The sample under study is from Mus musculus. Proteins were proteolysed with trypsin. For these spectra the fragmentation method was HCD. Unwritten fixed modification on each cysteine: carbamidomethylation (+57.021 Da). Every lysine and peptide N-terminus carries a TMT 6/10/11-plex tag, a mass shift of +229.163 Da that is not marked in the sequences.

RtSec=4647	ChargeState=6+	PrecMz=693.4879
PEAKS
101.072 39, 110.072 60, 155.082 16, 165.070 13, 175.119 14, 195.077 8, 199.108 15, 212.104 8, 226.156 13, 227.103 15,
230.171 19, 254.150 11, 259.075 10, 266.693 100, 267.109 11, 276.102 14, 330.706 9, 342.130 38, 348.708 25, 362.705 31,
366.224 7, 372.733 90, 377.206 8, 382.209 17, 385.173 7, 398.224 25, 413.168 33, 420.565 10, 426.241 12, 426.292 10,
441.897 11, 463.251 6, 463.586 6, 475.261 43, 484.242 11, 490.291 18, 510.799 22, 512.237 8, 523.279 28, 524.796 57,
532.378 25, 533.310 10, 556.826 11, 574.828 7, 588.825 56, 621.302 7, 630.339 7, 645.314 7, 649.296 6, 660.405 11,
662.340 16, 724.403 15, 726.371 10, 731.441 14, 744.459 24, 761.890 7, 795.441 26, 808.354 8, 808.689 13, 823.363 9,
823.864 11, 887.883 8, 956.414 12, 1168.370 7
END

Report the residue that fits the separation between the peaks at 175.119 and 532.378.
For a gap of 357.259, the match is lysine (K) with a TMT 6/10/11-plex tag, with residue mass 357.258.

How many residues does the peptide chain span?
Residue count: 33.

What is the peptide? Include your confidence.
M(+15.99)LPHAPGVQM(+15.99)QAIPEDAVHEDS(+79.97)GDEDGEDPDKR
Posterior probability: 99%

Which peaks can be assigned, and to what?
266.693 = y2(2+), 372.733 = y4(2+), 110.072 = imm(H), 524.796 = b8(2+), 588.825 = b9(2+), 475.261 = b7(2+), 101.072 = imm(Q), 342.130 = internal PED, 413.168 = internal PEDA, 362.705 = b4(2+), 523.279 = y7(2+), 795.441 = b5, 398.224 = b5(2+), 532.378 = y2, 744.459 = y4, 230.171 = intact tag, 490.291 = b2, 382.209 = internal PGVQ, 662.340 = b10(2+), 155.082 = internal PG, 199.108 = internal PE-CO, 227.103 = internal PE, 724.403 = b4, 175.119 = y1, 731.441 = b5-CH4SO, 276.102 = internal QM(+15.99), 660.405 = b4-CH4SO, 267.109 = internal HE, 254.150 = internal PGV, 823.864 = y13-H3PO4(2+) isotope, 426.292 = b2-CH4SO, 726.371 = b11(2+), 823.363 = y13-H3PO4(2+), 377.206 = b1, 512.237 = internal PEDAV, 887.883 = y14-H3PO4(2+), 761.890 = b12(2+), 645.314 = y9(2+), 649.296 = internal PEDAVH

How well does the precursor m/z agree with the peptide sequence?
Calculation gives m/z 693.4840, hence an error of +5.6 ppm.

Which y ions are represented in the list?
y1, y2, y4, y7 and y9.

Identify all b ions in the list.
b1, b2, b4, b5, b7, b8, b9, b10, b11 and b12.

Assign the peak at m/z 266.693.
That's y2(2+) at m/z 266.693, in other words the last 2 residues (KR), charge 2+.